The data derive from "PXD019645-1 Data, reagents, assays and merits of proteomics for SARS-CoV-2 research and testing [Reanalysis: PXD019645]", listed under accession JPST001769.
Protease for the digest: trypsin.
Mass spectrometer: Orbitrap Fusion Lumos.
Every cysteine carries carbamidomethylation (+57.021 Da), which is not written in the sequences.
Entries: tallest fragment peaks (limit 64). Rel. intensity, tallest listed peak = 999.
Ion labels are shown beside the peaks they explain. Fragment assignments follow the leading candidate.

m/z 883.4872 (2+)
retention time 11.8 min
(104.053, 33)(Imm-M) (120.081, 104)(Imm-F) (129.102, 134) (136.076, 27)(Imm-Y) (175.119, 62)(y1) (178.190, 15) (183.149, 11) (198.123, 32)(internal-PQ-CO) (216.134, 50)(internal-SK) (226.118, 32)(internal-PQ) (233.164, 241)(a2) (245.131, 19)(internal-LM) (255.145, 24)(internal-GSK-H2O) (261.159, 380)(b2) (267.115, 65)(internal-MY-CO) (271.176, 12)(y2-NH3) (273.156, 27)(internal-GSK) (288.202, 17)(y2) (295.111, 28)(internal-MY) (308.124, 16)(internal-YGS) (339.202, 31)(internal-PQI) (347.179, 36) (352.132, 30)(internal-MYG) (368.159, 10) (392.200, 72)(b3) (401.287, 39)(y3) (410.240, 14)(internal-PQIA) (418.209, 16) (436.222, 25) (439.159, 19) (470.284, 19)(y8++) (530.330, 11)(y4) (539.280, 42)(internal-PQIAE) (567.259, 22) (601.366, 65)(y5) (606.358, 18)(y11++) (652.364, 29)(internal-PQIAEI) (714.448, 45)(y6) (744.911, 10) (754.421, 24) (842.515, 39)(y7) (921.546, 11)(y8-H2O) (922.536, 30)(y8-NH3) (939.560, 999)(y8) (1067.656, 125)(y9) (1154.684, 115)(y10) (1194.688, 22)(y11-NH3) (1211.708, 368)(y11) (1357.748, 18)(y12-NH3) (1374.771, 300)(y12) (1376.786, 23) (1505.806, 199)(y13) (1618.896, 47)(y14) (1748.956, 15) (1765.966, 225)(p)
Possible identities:
1. FLMYGSKPQIAEIIR - 99%
Formula: C82H132N20O21S
Share of listed intensity explained: 92%
Measured neutral mass: 1764.960 Da
Residues whose order the peaks leave open: none